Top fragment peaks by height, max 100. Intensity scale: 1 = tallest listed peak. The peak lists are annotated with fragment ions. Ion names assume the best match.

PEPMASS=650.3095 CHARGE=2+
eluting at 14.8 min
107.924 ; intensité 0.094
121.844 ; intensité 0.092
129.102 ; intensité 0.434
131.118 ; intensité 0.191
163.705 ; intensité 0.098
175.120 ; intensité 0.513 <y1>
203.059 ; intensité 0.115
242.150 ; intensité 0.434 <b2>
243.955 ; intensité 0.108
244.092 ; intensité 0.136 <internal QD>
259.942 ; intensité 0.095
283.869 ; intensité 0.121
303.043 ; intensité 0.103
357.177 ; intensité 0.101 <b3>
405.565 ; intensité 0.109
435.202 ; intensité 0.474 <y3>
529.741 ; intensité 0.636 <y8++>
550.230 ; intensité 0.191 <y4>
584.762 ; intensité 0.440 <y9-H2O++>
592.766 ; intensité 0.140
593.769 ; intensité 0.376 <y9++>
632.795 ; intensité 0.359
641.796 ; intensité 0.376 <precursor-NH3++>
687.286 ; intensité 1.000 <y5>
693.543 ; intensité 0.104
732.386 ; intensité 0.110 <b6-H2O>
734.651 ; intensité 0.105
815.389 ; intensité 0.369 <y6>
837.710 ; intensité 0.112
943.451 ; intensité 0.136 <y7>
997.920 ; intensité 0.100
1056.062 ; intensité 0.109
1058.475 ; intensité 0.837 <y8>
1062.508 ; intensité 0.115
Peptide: LQDQKHDMER
Chance of being right: 0.99
PTMs: none
Theoretical neutral mass: 1298.6037 Da
Mass error: +0.5 ppm
Matched intensity: 69%
Cleavages seen: 8 of 9
Protein's organism: Homo sapiens
Observed mass: 1298.604 Da
Residues the ladder does not order: M8-E9

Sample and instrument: Organism: Homo sapiens. Conditions of this sample: strain: HUVEC; material: endothelial cell lysate immunoprecipitate; method: nanoLC-MS/MS Q Exactive, label-free DDA. enzyme=trypsin. MS/MS fragmentation: HCD.